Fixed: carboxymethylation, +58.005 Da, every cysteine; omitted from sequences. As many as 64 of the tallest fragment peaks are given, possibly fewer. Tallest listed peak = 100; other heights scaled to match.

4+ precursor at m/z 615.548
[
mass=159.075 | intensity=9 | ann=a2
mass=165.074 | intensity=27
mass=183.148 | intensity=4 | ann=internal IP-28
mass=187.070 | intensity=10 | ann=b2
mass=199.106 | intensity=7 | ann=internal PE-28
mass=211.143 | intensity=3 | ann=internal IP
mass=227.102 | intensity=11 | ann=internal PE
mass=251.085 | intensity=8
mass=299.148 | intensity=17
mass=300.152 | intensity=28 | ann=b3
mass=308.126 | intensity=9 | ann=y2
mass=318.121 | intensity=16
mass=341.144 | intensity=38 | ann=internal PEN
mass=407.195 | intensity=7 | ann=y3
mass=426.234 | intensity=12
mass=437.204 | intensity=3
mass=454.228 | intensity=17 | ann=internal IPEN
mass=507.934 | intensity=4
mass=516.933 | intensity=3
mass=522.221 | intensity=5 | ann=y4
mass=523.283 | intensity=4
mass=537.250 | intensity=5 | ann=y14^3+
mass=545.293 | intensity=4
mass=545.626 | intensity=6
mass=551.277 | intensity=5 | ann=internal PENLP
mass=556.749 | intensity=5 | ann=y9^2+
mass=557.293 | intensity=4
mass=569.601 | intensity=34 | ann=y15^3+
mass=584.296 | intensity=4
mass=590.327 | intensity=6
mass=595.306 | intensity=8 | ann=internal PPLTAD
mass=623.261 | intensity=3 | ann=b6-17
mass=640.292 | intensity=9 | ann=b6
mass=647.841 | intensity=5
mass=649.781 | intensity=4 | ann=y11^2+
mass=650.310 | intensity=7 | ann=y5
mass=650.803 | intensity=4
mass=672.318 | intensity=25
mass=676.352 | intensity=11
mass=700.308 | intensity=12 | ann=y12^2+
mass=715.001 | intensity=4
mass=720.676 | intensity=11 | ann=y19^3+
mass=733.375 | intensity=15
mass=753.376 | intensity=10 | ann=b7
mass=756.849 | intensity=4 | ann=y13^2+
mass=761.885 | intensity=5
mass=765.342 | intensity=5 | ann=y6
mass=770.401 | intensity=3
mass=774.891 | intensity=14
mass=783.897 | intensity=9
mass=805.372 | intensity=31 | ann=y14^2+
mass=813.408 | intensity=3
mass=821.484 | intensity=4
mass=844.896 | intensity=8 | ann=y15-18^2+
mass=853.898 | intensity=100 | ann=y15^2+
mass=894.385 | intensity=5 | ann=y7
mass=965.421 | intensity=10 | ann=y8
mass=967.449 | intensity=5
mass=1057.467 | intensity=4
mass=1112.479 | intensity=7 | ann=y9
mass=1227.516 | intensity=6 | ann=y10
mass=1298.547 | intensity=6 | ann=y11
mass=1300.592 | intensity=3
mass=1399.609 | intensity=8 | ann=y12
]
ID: DAIPENLPPLTADFAEDKDVCK
Match confidence: 99%
Mods: only the fixed ones
Intensity explained: 66%
Species: Bos taurus
Observed mass: 2458.163 Da
Residues the ladder does not order: D1-A2, P4-N6, C21-K22

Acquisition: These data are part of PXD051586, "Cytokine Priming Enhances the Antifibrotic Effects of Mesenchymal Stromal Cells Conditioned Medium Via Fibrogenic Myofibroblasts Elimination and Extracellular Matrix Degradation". Taxonomy: Homo sapiens. Recorded for this sample: strain: adipose-derived mesenchymal stromal cells; material: conditioned medium; treatment: none (resting); extract: proteins retained on 3 kDa filter. Digested with trypsin. Spectra were acquired on Orbitrap Fusion.